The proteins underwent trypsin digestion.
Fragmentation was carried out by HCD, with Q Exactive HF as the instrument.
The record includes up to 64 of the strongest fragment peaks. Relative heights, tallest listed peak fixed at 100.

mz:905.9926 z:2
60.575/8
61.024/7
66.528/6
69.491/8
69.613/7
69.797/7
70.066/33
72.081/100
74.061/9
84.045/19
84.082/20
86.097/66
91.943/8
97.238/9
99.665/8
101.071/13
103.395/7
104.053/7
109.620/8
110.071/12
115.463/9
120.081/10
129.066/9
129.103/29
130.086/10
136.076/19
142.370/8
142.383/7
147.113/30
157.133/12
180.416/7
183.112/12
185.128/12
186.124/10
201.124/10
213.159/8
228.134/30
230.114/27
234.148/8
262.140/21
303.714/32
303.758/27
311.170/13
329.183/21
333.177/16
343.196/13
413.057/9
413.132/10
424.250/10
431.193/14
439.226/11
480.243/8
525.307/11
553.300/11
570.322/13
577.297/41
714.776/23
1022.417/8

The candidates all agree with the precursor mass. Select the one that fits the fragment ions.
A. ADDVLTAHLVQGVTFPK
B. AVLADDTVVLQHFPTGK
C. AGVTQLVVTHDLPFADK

C = AGVTQLVVTHDLPFADK.

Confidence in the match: confident
Annotation: imm(P) 70.07 | imm(V) 72.08 | imm(T) 74.06 | imm(Q-NH3) 84.05 | imm(K-NH3) 84.08 | imm(L/I) 86.10 | a2 101.07 | imm(H) 110.07 | imm(F) 120.08 | b2 129.07 | y1-H2O 129.10 | y1-NH3 130.09 | y1 147.11 | internal-VT-H2O 183.11 | internal-VT 201.12 | internal-LV 213.16 | b3 228.13 | internal-TQ 230.11 | y2 262.14 | b4-H2O 311.17 | b4 329.18 | y3 333.18 | internal-TQL 343.20 | internal-PFAD 431.19 | b5-H2O 439.23 | y4 480.24 | b6-NH3 553.30 | b6 570.32 | y5 577.30